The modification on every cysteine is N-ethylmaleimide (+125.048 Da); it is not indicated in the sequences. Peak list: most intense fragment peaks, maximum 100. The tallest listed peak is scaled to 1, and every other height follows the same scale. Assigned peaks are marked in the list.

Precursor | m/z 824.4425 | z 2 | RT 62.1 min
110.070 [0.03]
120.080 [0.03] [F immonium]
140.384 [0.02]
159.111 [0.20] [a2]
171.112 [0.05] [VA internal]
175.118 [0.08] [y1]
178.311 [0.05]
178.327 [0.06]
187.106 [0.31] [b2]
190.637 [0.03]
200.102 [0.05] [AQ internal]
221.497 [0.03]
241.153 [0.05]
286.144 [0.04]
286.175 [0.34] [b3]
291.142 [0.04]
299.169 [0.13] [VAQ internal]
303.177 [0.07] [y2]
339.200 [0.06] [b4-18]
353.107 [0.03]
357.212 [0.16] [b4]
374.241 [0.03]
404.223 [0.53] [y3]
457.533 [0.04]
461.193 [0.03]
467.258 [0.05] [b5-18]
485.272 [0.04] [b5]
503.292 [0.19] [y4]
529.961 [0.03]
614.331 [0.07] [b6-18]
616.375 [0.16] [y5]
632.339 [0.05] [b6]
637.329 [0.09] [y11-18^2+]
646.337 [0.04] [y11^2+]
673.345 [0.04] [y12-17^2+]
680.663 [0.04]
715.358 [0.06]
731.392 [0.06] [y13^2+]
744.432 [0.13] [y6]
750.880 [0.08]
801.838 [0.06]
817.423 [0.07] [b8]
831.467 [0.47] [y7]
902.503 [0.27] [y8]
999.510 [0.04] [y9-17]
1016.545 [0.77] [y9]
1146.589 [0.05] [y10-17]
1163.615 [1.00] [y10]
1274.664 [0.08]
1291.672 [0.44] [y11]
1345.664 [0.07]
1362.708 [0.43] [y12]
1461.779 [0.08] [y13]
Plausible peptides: {"SVVAQFNASQLVTQR": "99%"}
PTMs: none
Chemical formula: C71H118N22O23
Error: -2.2 ppm
Share of listed intensity explained: 88%
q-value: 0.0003
Order not fixed by the main ion series: S1-V2

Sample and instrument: Species listed for the study: Yarrowia lipolytica and Rhodotorula toruloides. The proteins were cleaved with trypsin. Tandem mass spectra were obtained by HCD.